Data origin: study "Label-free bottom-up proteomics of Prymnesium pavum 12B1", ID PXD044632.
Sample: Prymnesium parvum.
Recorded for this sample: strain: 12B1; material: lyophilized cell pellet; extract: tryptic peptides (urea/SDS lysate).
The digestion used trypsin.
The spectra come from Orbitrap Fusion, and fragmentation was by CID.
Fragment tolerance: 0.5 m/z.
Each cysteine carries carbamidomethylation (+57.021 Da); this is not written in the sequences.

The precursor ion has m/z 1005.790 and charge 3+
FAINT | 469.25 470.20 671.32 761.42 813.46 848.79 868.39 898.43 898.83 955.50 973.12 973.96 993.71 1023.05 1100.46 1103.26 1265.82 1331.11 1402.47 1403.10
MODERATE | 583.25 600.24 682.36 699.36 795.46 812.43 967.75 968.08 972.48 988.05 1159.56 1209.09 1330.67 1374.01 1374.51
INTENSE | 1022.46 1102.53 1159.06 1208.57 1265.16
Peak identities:
| m/z | ion |
|---|---|
| 761.42 | y7 |
| 1022.46 | y18^2 |
| 1102.53 | y19^2 |
| 1159.06 | y20^2 |
| 1208.57 | y21^2 |
| 1265.16 | y22^2 |
| 1330.67 | y23^2 |
| 1374.01 | y24^2 |
| 1402.47 | y25^2 |
| 967.75 | y26^3 |
| 600.24 | b6 |
| 699.36 | b7 |
| 812.43 | b8 |
| 972.48 | b9 |
| 1100.46 | y10-18 |
| 469.25 | b5-18 |
| 583.25 | b6-17 |
| 795.46 | b8-17 |
| 955.50 | b9-17 |
| 671.32 | a7 |
| 682.36 | b7-17 or y18^3 |
| 813.46 | b8 13C |
Ranked matches:
* NPGSMLVLCPQSCGVCHDLEGTLKDEV - 90%
Molecular formula: C124H203N35O44S4 | Explained intensity: 76% | Source protein: ShKT domain-containing protein (AB1Y20_019790, A0AB34JVN0) | Residues: 235-261